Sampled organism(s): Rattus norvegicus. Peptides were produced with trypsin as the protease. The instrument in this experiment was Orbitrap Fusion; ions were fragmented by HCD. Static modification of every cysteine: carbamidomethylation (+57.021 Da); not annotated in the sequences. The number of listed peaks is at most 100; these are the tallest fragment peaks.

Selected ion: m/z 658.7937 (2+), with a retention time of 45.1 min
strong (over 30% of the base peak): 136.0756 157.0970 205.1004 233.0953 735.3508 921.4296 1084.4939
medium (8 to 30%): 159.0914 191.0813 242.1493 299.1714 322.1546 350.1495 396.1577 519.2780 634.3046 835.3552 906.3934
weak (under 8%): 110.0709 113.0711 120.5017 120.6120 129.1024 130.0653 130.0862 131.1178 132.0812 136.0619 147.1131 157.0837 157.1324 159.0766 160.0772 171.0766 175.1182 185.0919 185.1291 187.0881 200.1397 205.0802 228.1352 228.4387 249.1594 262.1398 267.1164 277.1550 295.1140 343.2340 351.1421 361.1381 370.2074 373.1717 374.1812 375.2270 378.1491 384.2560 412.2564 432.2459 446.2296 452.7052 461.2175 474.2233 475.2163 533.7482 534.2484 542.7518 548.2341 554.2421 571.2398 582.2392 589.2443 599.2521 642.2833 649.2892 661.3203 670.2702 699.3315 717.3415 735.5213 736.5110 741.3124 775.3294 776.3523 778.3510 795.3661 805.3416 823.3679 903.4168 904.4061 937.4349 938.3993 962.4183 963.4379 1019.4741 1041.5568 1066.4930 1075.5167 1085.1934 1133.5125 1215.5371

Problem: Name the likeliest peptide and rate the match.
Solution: TMYWTDSGLDK
Conf.: secure

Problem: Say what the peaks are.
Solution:
205.10 a2
1084.49 y9
921.43 y8
735.35 y7
233.10 b2
136.08 immonium Y
519.28 y5
634.30 y6
396.16 b3
350.15 int(YW)
322.15 int(YW-CO)
159.09 immonium W
262.14 y2
432.25 y4
267.12 int(MY-CO)
903.42 y8-H2O
904.41 y8-NH3
717.34 y7-H2O
1066.49 y9-H2O
1215.54 y10
461.22 y8++
147.11 y1
534.25 y9-H2O++ isotope
452.71 y8-NH3++
373.17 int(DSGL)
533.75 y9-H2O++
129.10 y1-H2O
582.24 b4
542.75 y9++
375.23 y3
554.24 a4
378.15 b3-H2O
295.11 int(MY)
130.09 y1-NH3
361.14 int(TDSG)

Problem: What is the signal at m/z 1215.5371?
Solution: The peak at m/z 1215.5371 is y10: the last 10 residues (MYWTDSGLDK), charge 1+.